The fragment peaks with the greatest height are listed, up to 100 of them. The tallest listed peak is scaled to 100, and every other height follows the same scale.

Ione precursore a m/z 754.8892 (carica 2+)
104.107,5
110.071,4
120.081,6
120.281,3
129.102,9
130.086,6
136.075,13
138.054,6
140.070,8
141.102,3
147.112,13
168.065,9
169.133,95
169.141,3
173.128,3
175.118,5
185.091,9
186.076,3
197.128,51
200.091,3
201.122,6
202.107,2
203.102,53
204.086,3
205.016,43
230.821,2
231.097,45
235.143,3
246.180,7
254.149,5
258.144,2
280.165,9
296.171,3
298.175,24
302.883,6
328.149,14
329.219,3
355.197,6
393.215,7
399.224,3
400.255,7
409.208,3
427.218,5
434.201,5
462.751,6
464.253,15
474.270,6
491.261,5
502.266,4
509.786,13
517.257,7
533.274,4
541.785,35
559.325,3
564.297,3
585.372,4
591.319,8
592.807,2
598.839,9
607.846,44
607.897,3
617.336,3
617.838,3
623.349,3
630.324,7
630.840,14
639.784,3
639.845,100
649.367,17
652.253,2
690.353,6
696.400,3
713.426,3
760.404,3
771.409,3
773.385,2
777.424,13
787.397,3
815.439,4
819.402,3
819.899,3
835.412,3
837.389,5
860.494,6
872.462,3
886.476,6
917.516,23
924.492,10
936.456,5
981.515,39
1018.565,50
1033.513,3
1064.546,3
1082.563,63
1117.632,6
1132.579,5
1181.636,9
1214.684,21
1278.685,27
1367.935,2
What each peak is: F immonium 120.081; y(1)-H2O+ 129.102; y(1)-NH3+ 130.086; y(1)+ 147.112; internal PV-CO 169.133; internal VT-CO 173.128; internal PV 197.128; internal VT 201.122; a(2)+ 203.102; b(2)+ 231.097; y(2)+ 246.180; internal VTG 258.144; internal PVT-H2O 280.165; internal PVT 298.175; b(3)+ 328.149; y(3)-CH4SO+ 329.219; internal PVTG 355.197; y(3)+ 393.215; a(4)+ 399.224; y(4)-CH4SO+ 400.255; b(4)-H2O+ 409.208; b(4)+ 427.218; internal TGFQ 434.201; y(7)++ 462.751; y(4)+ 464.253; y(8)++ 491.261; internal PVTGF 502.266; y(9)-CH4SO++ 509.786; y(9)-NH3++ 533.274; y(9)++ 541.785; y(5)-CH4SO+ 585.372; y(10)++ 591.319; y(11)-CH4SO++ 607.846; internal PVTGFQ 630.324; y(11)-H2O++ 630.840; y(11)++ 639.845; y(5)+ 649.367; y(6)-CH4SO+ 713.426; y(6)-NH3+ 760.404; y(6)+ 777.424; y(7)-CH4SO+ 860.494; y(8)-CH4SO+ 917.516; y(7)+ 924.492; y(8)+ 981.515; y(9)-CH4SO+ 1018.565; y(9)-H2O+ 1064.546; y(9)+ 1082.563; y(10)-CH4SO+ 1117.632; y(10)+ 1181.636; y(11)-CH4SO+ 1214.684; y(11)+ 1278.685
Best hit: TEPVTGFQK[+57.0215]AM[+15.9949]VK 90%
Formula: C66H109N17O21S; Error: -4.4 ppm; Matched intensity: 79%; Bonds covered: 11 of 12; Source protein: Lipoamide acyltransferase component of branched-chain alpha-keto acid dehydrogenase complex, mitochondrial (Dbt, P53395); Location: 253-265; Species: Mus musculus; Neutral mass: 1507.764 Da

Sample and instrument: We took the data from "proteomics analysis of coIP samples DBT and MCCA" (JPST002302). Sampled organism(s): Mus musculus. Conditions of this sample: genotype: wild type; treatment: anti-DBT antibody pull-down. Protease: trypsin. Recorded with HCD fragmentation (instrument: Q Exactive).